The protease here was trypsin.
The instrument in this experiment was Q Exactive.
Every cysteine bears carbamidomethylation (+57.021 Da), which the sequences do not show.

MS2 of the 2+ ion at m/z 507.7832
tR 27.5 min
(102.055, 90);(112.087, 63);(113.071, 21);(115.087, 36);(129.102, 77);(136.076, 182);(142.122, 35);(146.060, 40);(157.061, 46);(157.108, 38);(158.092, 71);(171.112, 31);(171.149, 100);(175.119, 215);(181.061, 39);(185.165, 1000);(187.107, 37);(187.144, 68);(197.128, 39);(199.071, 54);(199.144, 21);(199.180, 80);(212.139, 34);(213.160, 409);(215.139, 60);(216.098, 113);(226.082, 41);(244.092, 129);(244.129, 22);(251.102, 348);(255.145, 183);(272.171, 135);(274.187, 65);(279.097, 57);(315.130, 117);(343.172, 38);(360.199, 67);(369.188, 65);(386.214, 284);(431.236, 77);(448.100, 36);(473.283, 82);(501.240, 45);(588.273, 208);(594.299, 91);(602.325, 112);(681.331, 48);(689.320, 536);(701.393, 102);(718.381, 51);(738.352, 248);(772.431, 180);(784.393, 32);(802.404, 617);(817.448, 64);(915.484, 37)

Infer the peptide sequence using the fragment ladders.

The precursor m/z of 507.7832 at charge 2+ translates to a neutral mass of 1013.552 Da.

y series (read from the C-terminus; start 19.018, water plus a proton):
y1 175.119: +156.101 = R
y2 272.171: +97.052 = P
y3 386.214: +114.043 = N
y4 501.240: +115.026 = D
y5 588.273: +87.033 = S
y6 689.320: +101.047 = T
y7 802.404: +113.084 = L/I
y8 915.484: +113.080 = L/I
From the final y ion to the whole peptide (MH+): 99.08 = V

Result: VIITSDNPR, 1013.551 Da (calculated). The ladders do not distinguish L from I.

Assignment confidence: 0.99
Peak annotations: 112.087 = imm. R-NH3, 157.108 = y(1)-H2O, 158.092 = y(1)-NH3, 175.119 = y(1), 185.165 = a(2), 187.144 = internal IT-CO, 197.128 = internal IT-H2O, 213.160 = b(2), 215.139 = internal IT, 255.145 = y(2)-NH3, 272.171 = y(2), 369.188 = y(3)-NH3, 386.214 = y(3), 501.240 = y(4), 588.273 = y(5), 689.320 = y(6), 784.393 = y(7)-H2O, 802.404 = y(7), 915.484 = y(8)